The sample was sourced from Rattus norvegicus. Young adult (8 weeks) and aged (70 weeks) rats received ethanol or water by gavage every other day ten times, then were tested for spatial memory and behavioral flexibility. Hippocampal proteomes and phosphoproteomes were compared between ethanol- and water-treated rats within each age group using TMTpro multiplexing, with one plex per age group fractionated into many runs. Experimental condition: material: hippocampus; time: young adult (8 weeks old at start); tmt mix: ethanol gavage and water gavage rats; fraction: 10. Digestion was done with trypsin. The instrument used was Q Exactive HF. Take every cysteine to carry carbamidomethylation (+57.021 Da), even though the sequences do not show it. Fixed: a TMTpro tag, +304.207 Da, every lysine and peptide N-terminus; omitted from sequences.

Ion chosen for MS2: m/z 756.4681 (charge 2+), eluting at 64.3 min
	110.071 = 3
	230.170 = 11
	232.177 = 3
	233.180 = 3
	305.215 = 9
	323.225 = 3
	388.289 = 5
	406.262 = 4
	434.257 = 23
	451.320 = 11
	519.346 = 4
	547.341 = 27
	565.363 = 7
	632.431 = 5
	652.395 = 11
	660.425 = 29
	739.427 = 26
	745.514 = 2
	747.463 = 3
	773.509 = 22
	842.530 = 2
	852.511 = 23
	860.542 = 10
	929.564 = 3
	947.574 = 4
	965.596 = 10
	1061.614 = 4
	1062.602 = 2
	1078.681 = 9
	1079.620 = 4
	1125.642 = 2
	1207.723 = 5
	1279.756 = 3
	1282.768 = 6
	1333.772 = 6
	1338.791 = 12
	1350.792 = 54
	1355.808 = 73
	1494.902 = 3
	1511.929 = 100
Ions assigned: {"whole tag": 305.215, "a1": 406.262, "b1": 434.257, "y1": 451.320, "a2": 519.346, "b2": 547.341, "y2": 565.363, "a3": 632.431, "y3": 652.395, "b3": 660.425, "y4": 739.427, "a4": 745.514, "parent-H2O(2+)": 747.463, "b4": 773.509, "b5-H2O": 842.530, "y5": 852.511, "b5": 860.542, "b6-H2O": 929.564, "b6": 947.574, "y6": 965.596, "b7": 1061.614, "y7": 1078.681, "parent": 1511.929}
Likeliest peptide: ELILSSNK
How sure: 0.99
Modifications: only the fixed ones
Theoretical neutral mass: 1510.9216 Da
Error: +0.0 ppm
Bond coverage: 7 of 7
Observed mass: 1510.922 Da
Order not shown by the fragments: none